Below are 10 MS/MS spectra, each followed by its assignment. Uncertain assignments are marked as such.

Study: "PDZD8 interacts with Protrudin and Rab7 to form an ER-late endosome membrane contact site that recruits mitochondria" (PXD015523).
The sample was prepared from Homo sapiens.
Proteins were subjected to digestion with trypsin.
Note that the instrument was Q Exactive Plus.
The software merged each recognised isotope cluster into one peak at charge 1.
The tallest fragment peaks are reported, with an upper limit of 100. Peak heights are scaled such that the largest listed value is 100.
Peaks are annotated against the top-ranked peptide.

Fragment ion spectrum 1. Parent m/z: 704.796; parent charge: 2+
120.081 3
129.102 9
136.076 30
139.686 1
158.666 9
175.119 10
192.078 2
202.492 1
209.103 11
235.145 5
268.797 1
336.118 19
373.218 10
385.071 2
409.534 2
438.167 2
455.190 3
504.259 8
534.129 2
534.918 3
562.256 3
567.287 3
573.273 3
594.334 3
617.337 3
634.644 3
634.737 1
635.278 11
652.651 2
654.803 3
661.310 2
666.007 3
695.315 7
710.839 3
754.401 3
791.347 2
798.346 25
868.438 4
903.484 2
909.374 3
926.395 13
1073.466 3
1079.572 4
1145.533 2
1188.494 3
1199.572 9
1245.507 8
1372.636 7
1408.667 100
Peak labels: 635.278 = y(5); 798.346 = y(6); 926.395 = y(7); 1073.466 = y(8); 1188.494 = y(9); 1245.507 = y(10); 336.118 = b(3); 129.102 = y(1)-H2O; 909.374 = y(7)-NH3; 455.190 = y(7)-NH3++; 120.081 = immonium F; 136.076 = immonium Y
Shortlist:
#1 YGDFQYC(cam)EQAK: 99%
Calculated mass: 1407.5765 Da
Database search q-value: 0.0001

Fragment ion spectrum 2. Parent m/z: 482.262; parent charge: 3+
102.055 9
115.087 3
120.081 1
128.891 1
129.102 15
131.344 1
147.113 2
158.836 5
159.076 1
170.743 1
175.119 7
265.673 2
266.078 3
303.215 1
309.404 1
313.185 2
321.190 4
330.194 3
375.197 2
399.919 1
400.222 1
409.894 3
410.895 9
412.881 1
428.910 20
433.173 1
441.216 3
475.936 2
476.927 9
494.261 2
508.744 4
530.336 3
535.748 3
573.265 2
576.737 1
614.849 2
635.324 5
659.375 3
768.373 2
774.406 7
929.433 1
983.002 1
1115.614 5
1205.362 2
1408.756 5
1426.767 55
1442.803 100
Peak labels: 147.113 = y(1); 303.215 = y(2); 530.336 = y(4); 265.673 = y(4)++; 659.375 = y(5); 330.194 = y(5)++; 774.406 = y(6); 494.261 = y(8)++; 1115.614 = y(9); 614.849 = y(10)++; 129.102 = y(1)-H2O; 321.190 = y(5)-H2O++; 768.373 = b(7)-H2O; 102.055 = a(1)
Shortlist:
#1 ESLKNVDENIRK: 90%
Calculated mass: 1443.7682 Da
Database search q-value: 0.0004

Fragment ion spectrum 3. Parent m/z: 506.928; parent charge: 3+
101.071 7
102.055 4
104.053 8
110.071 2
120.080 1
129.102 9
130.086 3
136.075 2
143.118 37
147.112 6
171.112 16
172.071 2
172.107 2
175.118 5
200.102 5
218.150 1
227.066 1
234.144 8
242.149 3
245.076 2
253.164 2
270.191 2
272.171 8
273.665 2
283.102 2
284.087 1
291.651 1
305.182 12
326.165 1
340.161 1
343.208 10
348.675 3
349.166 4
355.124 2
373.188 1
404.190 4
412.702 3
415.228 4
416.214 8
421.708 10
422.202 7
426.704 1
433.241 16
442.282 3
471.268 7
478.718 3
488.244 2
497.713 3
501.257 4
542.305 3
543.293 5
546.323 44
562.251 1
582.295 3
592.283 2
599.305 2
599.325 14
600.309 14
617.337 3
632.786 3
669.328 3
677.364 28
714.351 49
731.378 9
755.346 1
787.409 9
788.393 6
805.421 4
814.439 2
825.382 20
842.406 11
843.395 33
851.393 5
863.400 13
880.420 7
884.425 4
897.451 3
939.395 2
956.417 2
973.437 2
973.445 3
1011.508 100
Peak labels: 147.112 = y(1); 234.144 = y(2); 305.182 = y(3); 433.241 = y(4); 546.323 = y(5); 273.665 = y(5)++; 677.364 = y(6); 805.421 = y(7); 270.191 = b(2); 600.309 = b(6); 714.351 = b(7); 842.406 = b(8); 421.708 = b(8)++; 973.445 = b(9); 129.102 = y(1)-H2O; 130.086 = y(1)-NH3; 415.228 = y(4)-H2O; 416.214 = y(4)-NH3; 787.409 = y(7)-H2O; 788.393 = y(7)-NH3; 253.164 = b(2)-NH3; 582.295 = b(6)-H2O; 291.651 = b(6)-H2O++; 348.675 = b(7)-H2O++; 349.166 = b(7)-NH3++; 825.382 = b(8)-NH3; 412.702 = b(8)-H2O++; 956.417 = b(9)-NH3; 478.718 = b(9)-NH3++; 172.071 = int(GN); 172.107 = int(QA-CO); 200.102 = int(QA); 242.149 = int(LQ); 373.188 = int(QML); 101.071 = immonium Q; 104.053 = immonium M
Shortlist:
#1 LRDGTGNQMLQASK: 99%
Calculated mass: 1517.7620 Da
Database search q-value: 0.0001

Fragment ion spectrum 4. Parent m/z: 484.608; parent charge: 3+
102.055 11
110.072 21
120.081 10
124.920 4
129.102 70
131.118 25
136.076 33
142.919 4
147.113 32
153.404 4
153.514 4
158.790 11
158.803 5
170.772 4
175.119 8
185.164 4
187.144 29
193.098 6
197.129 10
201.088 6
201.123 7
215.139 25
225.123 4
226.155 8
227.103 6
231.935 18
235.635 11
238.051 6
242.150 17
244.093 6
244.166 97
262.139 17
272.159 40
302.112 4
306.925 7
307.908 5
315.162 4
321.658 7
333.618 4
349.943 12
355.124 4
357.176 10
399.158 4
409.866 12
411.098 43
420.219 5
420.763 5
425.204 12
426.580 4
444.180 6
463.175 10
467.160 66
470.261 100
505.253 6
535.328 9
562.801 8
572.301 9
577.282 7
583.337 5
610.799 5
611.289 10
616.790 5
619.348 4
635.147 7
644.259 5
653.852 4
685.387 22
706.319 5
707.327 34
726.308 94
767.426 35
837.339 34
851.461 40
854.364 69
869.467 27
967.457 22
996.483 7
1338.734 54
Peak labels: 147.113 = y(1); 244.166 = y(2); 470.261 = y(4); 235.635 = y(4)++; 583.337 = y(5); 767.426 = y(7); 996.483 = y(9); 562.801 = y(10)++; 619.348 = y(11)++; 1338.734 = y(12); 215.139 = b(2); 685.387 = b(6); 869.467 = b(8); 129.102 = y(1)-H2O; 226.155 = y(2)-H2O; 197.129 = b(2)-H2O; 851.461 = b(8)-H2O; 187.144 = a(2); 102.055 = immonium E
Shortlist:
#1 ITIKNDPSLPEPK: 99%
Calculated mass: 1450.8031 Da
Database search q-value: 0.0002

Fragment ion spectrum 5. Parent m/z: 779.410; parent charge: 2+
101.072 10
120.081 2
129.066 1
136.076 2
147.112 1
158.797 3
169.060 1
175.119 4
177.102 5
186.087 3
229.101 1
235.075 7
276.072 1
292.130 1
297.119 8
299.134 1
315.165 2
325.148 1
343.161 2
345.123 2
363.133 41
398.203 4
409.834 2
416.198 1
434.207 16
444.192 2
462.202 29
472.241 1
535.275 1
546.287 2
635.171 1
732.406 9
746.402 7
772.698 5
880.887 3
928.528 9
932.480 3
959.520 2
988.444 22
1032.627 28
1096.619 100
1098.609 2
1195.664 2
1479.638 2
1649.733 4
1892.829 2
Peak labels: 175.119 = y(1); 732.406 = y(6); 928.528 = y(8); 1096.619 = y(10); 235.075 = b(2); 363.133 = b(3); 462.202 = b(4); 1032.627 = y(10)-CH4SO; 299.134 = b(3)-CH4SO; 345.123 = b(3)-H2O; 398.203 = b(4)-CH4SO; 444.192 = b(4)-H2O; 434.207 = a(4); 315.165 = int(SQV); 101.072 = immonium Q
Shortlist:
#1 M(ox)SQVPAPVPLM(ox)SLR: 90%
Calculated mass: 1556.8055 Da
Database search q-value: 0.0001

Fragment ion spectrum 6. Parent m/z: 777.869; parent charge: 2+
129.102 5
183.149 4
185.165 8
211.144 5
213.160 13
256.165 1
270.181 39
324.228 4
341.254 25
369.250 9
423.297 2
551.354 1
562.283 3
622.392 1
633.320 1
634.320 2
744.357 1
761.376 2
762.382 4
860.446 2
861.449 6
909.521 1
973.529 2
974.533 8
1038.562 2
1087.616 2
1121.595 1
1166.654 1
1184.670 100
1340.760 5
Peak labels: 1121.595 = y(10)
Shortlist:
#1 (ac)-MEMTEMTGVSLKR: 60%

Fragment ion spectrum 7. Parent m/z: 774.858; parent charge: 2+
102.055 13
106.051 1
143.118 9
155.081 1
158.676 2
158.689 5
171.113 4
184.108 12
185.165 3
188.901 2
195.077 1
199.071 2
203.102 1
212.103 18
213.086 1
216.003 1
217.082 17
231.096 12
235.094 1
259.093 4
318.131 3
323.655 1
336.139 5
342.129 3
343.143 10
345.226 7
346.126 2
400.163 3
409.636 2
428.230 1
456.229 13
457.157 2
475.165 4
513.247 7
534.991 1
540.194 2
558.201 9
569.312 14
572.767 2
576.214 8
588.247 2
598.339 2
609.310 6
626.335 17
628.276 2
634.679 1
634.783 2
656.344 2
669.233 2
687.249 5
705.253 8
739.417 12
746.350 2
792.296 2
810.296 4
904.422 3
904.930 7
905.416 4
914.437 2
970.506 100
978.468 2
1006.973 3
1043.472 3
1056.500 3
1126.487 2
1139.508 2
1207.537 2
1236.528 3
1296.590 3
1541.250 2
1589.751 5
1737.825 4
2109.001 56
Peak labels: 106.051 = y(1); 235.094 = y(2); 336.139 = y(3); 810.296 = y(7); 171.113 = b(2); 513.247 = b(5); 626.335 = b(6); 739.417 = b(7); 217.082 = y(2)-H2O; 318.131 = y(3)-H2O; 576.214 = y(5)-H2O; 705.253 = y(6)-H2O; 792.296 = y(7)-H2O; 609.310 = b(6)-NH3; 1296.590 = b(12)-H2O; 143.118 = a(2); 598.339 = a(6); 343.143 = int(PNM); 346.126 = int(SEE); 456.229 = int(IPNM); 475.165 = int(SEEE); 569.312 = int(PNMLL); 656.344 = int(PNMLLS); 102.055 = immonium E
Shortlist:
#1 GIPNMLLSEEETES: 99%
Calculated mass: 1547.7025 Da
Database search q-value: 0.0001

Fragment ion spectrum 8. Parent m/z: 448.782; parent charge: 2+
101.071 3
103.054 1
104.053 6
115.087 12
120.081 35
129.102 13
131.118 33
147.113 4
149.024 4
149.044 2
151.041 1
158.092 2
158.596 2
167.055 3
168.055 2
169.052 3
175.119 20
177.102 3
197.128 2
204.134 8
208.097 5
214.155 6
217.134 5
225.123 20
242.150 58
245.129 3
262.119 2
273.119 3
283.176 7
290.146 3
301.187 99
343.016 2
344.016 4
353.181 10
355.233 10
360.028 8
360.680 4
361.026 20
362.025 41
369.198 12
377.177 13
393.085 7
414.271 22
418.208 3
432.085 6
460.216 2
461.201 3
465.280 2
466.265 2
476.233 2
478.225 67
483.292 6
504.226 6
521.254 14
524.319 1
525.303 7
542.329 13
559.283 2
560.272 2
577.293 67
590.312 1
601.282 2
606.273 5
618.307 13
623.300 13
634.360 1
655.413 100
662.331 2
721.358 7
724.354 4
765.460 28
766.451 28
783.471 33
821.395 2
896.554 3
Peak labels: 147.113 = y(1); 204.134 = y(2); 301.187 = y(3); 414.271 = y(4); 542.329 = y(5); 655.413 = y(6); 783.471 = y(7); 242.150 = b(2); 355.233 = b(3); 483.292 = b(4); 129.102 = y(1)-H2O; 283.176 = y(3)-H2O; 525.303 = y(5)-NH3; 766.451 = y(7)-NH3; 225.123 = b(2)-NH3; 465.280 = b(4)-H2O; 466.265 = b(4)-NH3; 214.155 = a(2); 896.554 = precursor; 101.071 = immonium Q
Shortlist:
#1 IQLQLPGK: 99%
Calculated mass: 895.5491 Da
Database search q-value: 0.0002

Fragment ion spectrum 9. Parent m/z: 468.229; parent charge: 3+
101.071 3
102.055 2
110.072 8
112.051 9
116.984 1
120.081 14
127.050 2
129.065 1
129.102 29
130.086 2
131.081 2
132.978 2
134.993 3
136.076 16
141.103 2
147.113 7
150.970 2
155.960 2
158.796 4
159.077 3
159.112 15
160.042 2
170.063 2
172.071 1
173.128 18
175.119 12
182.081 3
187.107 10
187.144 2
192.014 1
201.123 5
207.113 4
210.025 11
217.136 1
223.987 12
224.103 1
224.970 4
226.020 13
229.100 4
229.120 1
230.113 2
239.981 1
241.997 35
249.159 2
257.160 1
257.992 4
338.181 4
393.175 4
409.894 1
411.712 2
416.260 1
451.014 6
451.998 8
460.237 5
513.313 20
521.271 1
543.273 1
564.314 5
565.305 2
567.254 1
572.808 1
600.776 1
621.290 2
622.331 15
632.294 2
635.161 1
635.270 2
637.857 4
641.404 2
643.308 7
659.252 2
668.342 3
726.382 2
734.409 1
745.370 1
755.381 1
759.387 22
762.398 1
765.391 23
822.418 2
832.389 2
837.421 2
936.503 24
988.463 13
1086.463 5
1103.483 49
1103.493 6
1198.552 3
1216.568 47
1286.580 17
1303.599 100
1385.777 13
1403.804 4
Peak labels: 175.119 = y(1); 338.181 = y(2); 565.305 = y(4); 622.331 = y(5); 759.387 = y(6); 988.463 = y(8); 1103.483 = y(9); 1216.568 = y(10); 1303.599 = y(11); 187.107 = b(2); 1086.463 = y(9)-NH3; 1198.552 = y(10)-H2O; 1286.580 = y(11)-NH3; 159.112 = a(2); 172.071 = int(GN); 173.128 = int(SI-CO); 201.123 = int(SI); 229.120 = int(ID); 110.072 = immonium H; 136.076 = immonium Y
Shortlist:
#1 VSIDNDHGNLYR: 99%
Calculated mass: 1401.6637 Da
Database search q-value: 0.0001

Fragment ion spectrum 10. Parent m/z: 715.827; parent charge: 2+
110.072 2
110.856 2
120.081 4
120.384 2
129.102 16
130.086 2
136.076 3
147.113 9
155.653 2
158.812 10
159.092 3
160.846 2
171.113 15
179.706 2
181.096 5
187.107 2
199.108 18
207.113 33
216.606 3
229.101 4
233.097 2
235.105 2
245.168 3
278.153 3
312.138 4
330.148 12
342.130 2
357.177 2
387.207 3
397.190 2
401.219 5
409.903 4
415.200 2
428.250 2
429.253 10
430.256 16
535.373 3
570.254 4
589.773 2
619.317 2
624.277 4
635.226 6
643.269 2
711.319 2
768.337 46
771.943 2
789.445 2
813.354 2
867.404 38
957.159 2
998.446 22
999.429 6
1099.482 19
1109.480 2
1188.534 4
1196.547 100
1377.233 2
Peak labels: 147.113 = y(1); 278.153 = y(2); 624.277 = y(5); 711.319 = y(6); 768.337 = y(7); 867.404 = y(8); 998.446 = y(9); 1196.547 = y(11); 235.105 = b(2); 129.102 = y(1)-H2O; 130.086 = y(1)-NH3; 589.773 = y(11)-H2O++; 415.200 = b(4)-H2O; 207.113 = a(2); 171.113 = int(PT-CO); 181.096 = int(PT-H2O); 199.108 = int(PT); 233.097 = int(TM); 312.138 = int(PTM-H2O); 330.148 = int(PTM); 120.081 = immonium F
Shortlist:
#1 SFPTMVGSSMQMK: 99%
Calculated mass: 1429.6404 Da
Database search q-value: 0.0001